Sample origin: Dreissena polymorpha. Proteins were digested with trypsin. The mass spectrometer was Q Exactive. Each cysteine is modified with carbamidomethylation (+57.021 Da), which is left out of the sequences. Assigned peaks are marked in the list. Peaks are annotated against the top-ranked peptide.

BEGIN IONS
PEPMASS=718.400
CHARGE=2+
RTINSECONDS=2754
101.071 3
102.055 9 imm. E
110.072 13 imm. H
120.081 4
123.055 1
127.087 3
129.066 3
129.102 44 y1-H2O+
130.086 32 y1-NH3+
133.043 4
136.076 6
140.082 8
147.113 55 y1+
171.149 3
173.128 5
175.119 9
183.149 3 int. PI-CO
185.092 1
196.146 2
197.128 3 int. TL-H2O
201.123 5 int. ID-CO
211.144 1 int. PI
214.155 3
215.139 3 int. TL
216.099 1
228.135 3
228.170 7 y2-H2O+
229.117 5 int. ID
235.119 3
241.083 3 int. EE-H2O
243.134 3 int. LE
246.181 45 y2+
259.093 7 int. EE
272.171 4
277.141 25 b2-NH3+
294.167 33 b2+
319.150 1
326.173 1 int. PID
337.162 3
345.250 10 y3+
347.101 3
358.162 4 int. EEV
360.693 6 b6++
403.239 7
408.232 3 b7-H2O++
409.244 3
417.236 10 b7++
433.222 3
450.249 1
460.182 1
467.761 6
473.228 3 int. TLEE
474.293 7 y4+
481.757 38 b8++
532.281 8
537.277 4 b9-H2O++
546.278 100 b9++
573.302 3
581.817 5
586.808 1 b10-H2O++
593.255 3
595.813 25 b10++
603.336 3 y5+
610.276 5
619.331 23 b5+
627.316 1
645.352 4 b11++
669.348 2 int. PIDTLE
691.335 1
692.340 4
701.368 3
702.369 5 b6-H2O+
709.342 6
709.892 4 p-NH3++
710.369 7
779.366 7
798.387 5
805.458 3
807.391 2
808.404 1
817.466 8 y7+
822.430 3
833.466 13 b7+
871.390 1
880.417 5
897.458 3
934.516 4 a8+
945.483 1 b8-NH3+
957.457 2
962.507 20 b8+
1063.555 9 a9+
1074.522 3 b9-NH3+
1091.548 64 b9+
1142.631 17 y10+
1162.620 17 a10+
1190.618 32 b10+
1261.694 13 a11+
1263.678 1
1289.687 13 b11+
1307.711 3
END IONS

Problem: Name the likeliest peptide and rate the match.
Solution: HRPIDTLEEVVK (confidence 0.99)

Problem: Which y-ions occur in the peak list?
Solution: y1, y2, y3, y4, y5, y7 and y10.